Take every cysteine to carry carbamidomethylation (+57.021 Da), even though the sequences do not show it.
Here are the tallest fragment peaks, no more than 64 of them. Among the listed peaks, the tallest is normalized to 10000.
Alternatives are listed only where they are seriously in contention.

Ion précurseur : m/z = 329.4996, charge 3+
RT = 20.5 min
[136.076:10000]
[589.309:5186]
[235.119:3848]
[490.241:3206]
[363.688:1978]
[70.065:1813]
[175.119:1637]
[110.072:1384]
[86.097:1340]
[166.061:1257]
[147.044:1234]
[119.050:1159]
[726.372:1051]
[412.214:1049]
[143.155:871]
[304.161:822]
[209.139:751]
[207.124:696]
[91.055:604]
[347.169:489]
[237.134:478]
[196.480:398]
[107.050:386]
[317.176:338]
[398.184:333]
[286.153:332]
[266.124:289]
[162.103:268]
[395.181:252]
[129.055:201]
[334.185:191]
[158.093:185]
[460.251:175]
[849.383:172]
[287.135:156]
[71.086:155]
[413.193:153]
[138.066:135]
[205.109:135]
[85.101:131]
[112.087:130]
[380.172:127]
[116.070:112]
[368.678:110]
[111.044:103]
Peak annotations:
P immonium 70.065
H immonium 110.072
R-NH3 immonium 112.087
Y immonium 136.076
y1-NH3 158.093
y1 175.119
int(PH-CO) 207.124
int(HV-CO) 209.139
int(PH) 235.119
int(HV) 237.134
y2-H2O 286.153
y2-NH3 287.135
y2 304.161
int(PHV) 334.185
y5 2+ 363.688
b3-H2O 380.172
b3 398.184
y6 2+ 412.214
y3 490.241
y4 589.309
y5 726.372
Proposed peptide: YPHVWER [high]
Modifications: none; Formula: C47H63N13O11; Monoisotopic mass: 985.4770 Da; Matched intensity: 77%; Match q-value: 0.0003; Protein: Alpha-mannosidase (SMACR_00353, A0A8S8ZHH8); Protein positions: 343-349; Species: Sordaria macrospora; Observed mass: 985.477 Da; Peptide ends: one end was not made by the enzyme; Order taken from the database: none

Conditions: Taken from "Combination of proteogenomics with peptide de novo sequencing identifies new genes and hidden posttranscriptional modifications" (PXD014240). The sample was sourced from Sordaria macrospora. Conditions of this sample: strain: R19027 (wild type); genotype: wild type; genome: PRJNA391581; material: mycelium; time: 7 days; medium: BMM liquid medium; method: trypsin digestion, pH 8. The protein sample was treated with trypsin for digestion.